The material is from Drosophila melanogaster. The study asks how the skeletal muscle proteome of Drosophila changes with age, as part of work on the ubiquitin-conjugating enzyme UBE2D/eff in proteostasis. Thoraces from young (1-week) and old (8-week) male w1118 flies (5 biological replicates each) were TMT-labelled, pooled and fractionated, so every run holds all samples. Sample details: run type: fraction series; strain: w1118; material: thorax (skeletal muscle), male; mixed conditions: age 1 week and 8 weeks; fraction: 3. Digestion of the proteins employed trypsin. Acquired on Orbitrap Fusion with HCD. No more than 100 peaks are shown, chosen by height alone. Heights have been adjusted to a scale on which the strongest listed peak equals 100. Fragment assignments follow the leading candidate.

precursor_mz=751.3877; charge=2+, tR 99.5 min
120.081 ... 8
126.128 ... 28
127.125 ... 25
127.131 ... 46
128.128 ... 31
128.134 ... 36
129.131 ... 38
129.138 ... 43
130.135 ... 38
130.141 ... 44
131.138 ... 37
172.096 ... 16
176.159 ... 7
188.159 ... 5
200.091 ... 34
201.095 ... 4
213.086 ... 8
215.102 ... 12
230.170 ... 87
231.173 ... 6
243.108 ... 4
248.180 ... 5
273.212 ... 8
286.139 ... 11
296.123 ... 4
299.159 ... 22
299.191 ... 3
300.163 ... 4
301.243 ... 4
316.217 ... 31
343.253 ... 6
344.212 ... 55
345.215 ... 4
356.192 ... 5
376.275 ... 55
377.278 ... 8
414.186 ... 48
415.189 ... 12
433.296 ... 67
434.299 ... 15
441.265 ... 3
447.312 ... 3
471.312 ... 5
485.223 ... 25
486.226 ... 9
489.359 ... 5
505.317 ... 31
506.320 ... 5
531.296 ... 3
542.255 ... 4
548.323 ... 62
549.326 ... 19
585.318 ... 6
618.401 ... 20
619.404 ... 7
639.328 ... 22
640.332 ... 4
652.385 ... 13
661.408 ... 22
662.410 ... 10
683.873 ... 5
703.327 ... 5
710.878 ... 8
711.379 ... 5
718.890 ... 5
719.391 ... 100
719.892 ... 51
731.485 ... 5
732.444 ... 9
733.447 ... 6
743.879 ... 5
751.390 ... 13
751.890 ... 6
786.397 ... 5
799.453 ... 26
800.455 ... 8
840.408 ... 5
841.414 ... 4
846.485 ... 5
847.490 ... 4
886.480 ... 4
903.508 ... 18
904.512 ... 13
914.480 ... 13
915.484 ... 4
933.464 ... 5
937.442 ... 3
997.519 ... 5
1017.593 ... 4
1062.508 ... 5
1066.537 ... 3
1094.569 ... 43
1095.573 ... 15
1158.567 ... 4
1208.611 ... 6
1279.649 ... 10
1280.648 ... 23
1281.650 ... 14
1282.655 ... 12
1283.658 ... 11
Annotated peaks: [(120.08, "F immonium"), (126.13, "reporter"), (127.13, "reporter"), (127.13, "reporter"), (128.13, "reporter"), (128.13, "reporter"), (129.13, "reporter"), (129.14, "reporter"), (130.14, "reporter"), (130.14, "reporter"), (131.14, "reporter"), (230.17, "tag ion"), (231.17, "tag ion iso1"), (316.22, "a1"), (344.21, "b1"), (345.22, "b1 iso1"), (376.28, "y1"), (377.28, "y1 iso1"), (441.27, "b2"), (505.32, "y2"), (506.32, "y2 iso1"), (639.33, "b4-CH4SO"), (640.33, "b4-CH4SO iso1"), (652.39, "y3"), (703.33, "b4"), (719.39, "precursor-CH4SO²⁺"), (719.89, "precursor-CH4SO²⁺ iso1"), (751.39, "precursor²⁺"), (751.89, "precursor²⁺ iso1"), (786.40, "b5-CH4SO"), (799.45, "y4"), (800.46, "y4 iso1"), (914.48, "y5"), (915.48, "y5 iso1"), (933.46, "b6-CH4SO"), (997.52, "y6-CH4SO"), (1062.51, "b7-CH4SO"), (1094.57, "y7-CH4SO"), (1095.57, "y7-CH4SO iso1"), (1158.57, "y7")]
Peptide call: [TMT6plex]-NPM[Oxidation]DFFEK[TMT6plex], probability 0.99
Modifications: a TMT 6/10/11-plex tag on the N-terminus, oxidation on M3 and a TMT 6/10/11-plex tag on K8
Formula: C63[13C]8H106N12[15N]2O19S
Calculated mass: 1500.7688 Da
Precursor mass error: -5.3 ppm
Explained intensity: 59%
Cleavages seen: 7 of 7
Species: Drosophila melanogaster
Residues the ladder does not order: none